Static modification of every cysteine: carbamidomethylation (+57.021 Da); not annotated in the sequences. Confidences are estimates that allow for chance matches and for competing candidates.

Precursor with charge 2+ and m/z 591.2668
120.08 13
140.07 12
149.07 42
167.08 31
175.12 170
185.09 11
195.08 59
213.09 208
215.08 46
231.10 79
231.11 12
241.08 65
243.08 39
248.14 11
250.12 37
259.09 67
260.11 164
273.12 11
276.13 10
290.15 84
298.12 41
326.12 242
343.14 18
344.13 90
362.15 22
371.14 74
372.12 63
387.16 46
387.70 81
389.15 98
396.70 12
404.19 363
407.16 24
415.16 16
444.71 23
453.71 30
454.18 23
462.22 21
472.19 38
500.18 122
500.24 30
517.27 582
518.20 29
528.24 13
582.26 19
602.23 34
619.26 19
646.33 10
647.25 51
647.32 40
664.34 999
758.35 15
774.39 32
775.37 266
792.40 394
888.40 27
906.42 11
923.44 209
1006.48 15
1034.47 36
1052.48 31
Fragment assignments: 175.12 is y1 +R, 290.15 is y2 +D, 404.19 is y3 +N, 517.27 is y4 +L, 664.34 is y5 +F, 792.40 is y6 +Q, 396.70 is y6^2, 923.44 is y7 +M, 462.22 is y7^2, 1052.48 is y8 +T[Formyl], 259.09 is b2 +ET[Formyl], 273.12 is y2-17, 387.16 is y3-17, 500.24 is y4-17, 646.33 is y5-18, 647.32 is y5-17, 774.39 is y6-18, 775.37 is y6-17, 387.70 is y6-18^2, 906.42 is y7-17, 453.71 is y7-17^2, 1034.47 is y8-18, 241.08 is b2-18, 372.12 is b3-18, 500.18 is b4-18, 647.25 is b5-18, 231.10 is a2, 582.26 is p-18^2, 248.14 is internal QF-28, 260.11 is internal MQ, 276.13 is internal QF, 371.14 is internal T[Formyl]MQ-18, 389.15 is internal T[Formyl]MQ, 120.08 is imm F
Potential peptides:
#1 ET[Formyl]MQFLNDR (prob. 80%)
#2 [Formyl]-ETMQFLNDR (prob. 10%)
Too few site-determining ions to place the modification firmly.

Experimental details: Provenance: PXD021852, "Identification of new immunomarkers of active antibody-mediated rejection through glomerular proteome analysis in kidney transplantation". Taxonomy: Homo sapiens. Glomeruli were laser-microdissected from formalin-fixed kidney allograft biopsies to characterise the glomerular proteome of active and chronic active antibody-mediated rejection compared with stable graft controls. Each biopsy was analysed in duplicate by label-free proteomics. The sample: material: laser-microdissected glomeruli from FFPE kidney allograft biopsy. The proteins underwent trypsin digestion. The measurements were made on Orbitrap Fusion Lumos.